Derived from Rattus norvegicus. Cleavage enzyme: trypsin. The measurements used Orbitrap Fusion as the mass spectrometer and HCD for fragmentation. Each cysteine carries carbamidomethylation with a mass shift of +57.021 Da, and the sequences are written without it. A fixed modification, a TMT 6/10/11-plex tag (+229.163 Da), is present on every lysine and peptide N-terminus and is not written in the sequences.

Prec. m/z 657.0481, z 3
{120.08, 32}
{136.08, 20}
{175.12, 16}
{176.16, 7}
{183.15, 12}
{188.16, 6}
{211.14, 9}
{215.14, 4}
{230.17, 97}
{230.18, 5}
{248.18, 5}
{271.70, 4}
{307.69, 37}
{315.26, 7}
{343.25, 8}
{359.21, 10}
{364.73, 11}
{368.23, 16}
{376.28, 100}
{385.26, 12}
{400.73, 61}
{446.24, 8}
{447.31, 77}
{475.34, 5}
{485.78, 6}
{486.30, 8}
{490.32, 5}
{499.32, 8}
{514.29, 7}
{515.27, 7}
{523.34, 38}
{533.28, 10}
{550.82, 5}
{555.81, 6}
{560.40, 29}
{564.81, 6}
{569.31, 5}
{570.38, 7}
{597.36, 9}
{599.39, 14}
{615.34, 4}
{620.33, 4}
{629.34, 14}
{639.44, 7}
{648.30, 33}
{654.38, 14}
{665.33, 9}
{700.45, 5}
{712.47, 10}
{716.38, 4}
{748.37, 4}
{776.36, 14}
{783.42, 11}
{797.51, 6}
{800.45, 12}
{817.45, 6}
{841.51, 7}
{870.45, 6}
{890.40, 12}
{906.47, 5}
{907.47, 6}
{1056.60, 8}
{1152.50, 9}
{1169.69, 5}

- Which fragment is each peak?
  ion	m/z
y1+ +R	175.12
y3+ +PL	385.26
y4+ +T	486.30
y5+ +L	599.39
y6+ +I	712.47
y7+ +E	841.51
y10+ +GGT	1056.60
y11+ +L	1169.69
b3++ +RLD	307.69
b5+ +AD	800.45
b5++	400.73
b7++ +LG	485.78
b8++ +G	514.29
b9++ +T	564.81
b10++ +E	629.34
y3-NH3+	368.23
b3-NH3+	597.36
b5-NH3+	783.42
b9-H2O++	555.81
b10-H2O++	620.33
intact tag	230.17

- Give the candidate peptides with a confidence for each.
  1. RLDADLGGTEILTPLR (prob. 99%)